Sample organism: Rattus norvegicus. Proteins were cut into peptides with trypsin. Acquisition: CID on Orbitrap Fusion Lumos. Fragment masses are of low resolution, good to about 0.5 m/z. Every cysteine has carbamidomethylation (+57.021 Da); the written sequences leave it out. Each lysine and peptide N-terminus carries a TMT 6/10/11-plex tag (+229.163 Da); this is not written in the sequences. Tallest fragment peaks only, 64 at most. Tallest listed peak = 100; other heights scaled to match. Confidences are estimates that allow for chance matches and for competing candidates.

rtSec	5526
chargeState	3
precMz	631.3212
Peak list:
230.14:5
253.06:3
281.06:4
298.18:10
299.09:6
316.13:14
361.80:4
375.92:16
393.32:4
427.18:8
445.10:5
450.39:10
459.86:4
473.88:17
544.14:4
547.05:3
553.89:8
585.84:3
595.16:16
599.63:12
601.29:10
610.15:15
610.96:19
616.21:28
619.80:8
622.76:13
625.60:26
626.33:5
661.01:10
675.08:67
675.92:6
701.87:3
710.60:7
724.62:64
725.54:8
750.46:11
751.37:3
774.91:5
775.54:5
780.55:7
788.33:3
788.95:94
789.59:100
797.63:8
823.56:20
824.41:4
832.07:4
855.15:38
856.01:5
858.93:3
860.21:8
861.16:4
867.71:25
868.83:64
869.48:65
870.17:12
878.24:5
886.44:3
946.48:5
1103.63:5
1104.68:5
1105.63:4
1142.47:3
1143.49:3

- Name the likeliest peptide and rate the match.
  YKPVCNQVECH (prob. 99%)

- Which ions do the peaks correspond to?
  316.13: y2; 445.10: y3; 544.14: y4; 1142.47: y9; 393.32: b1; 375.92: b2++; 553.89: b5++; 610.96: b6++; 675.08: b7++; 724.62: b8++; 788.95: b9++; 868.83: b10++; 298.18: y2-H2O; 427.18: y3-H2O; 473.88: y7++ or b4++; 750.46: b2 or y10++; 625.60: precursor-H2O+++; 1143.49: y9 isotope

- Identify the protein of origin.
  Aldo-keto reductase family 1 member C21 (Akr1c21, Q6AYQ2), residues 184 to 194 (shared; other genes: 11).

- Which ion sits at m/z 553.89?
  m/z 553.89 represents b5++, namely the first 5 residues (YKPVC), charge 2+.

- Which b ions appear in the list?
  b1, b2, b5, b6, b7, b8, b9 and b10.

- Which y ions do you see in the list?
  y2, y3, y4 and y9.